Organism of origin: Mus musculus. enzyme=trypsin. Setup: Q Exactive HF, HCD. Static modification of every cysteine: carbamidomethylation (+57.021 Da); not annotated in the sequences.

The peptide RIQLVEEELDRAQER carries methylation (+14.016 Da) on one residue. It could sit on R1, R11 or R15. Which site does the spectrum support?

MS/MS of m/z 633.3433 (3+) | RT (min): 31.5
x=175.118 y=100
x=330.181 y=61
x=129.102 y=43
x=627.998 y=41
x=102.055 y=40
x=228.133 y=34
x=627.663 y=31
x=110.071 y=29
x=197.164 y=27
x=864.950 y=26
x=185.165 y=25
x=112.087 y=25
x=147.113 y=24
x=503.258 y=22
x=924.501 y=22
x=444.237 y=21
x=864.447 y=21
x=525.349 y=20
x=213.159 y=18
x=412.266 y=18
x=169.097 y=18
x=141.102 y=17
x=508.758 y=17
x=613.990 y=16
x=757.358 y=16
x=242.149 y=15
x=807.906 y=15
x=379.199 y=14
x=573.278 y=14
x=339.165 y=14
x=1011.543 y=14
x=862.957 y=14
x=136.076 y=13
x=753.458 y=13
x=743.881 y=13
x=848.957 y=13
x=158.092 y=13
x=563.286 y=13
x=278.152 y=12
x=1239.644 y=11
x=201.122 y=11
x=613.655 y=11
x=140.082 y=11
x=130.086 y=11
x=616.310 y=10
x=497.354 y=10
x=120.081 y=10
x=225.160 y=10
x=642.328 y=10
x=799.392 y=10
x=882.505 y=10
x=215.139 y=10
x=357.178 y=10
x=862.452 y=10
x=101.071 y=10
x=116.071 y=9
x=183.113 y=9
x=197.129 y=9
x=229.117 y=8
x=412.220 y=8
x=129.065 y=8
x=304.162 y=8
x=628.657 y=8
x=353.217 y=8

The evidence from y5^2 at 330.181, y7^2 at 444.237 and y14^2 at 864.447 fits R1 and not R11. R1 accounts for y1 at 175.118, y5^2 at 330.181 and y4 at 503.258, which R15 cannot do. The site is R1: R[Methyl]IQLVEEELDRAQER.

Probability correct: 0.90
Annotation:
ion	m/z
y1	175.118
y5^2	330.181
precursor-NH3^3+i	627.998
E immonium	102.055
precursor-NH3^3	627.663
y14^2+i	864.950
int. LV-CO	185.165
R-NH3 immonium	112.087
y4	503.258
y7^2	444.237
y14^2	864.447
b4	525.349
int. LV	213.159
b3	412.266
y8^2	508.758
y6-NH3	757.358
int. IQ	242.149
y13^2	807.906
y9^2	573.278
b8	1011.543
b14^2+i	862.957
b6	753.458
y12^2	743.881
y1-NH3	158.092
b10	1239.644
int. VE-CO	201.122
a4	497.354
y5-NH3	642.328
y13-NH3^2	799.392
b7	882.505
b14^2	862.452
Q immonium	101.071
int. VE	229.117
y2	304.162